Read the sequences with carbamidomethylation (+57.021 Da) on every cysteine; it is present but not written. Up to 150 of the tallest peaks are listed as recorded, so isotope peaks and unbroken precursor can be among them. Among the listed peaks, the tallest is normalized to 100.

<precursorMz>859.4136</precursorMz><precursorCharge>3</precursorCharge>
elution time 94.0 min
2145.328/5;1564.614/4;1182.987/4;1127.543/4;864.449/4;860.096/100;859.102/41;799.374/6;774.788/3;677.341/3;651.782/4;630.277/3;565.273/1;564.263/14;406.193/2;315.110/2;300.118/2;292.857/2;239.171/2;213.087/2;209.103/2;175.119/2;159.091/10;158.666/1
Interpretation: AHEGGIYAVSWSPDSTQLISASGDK (confidence 60%)
Precursor neutral mass: 2575.219 Da
Ions assigned: 564.263 (y_6); 159.091 (W immonium); 799.374 (b_8); 677.341 (y_7); 213.087 (PD internal); 300.118 (SPD internal); 406.193 (y_4); 209.103 (b_2); 565.273 (b_6)

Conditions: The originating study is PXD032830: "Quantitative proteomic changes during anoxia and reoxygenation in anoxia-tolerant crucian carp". Peptides were generated by digestion with trypsin. Instrument of acquisition: Q Exactive.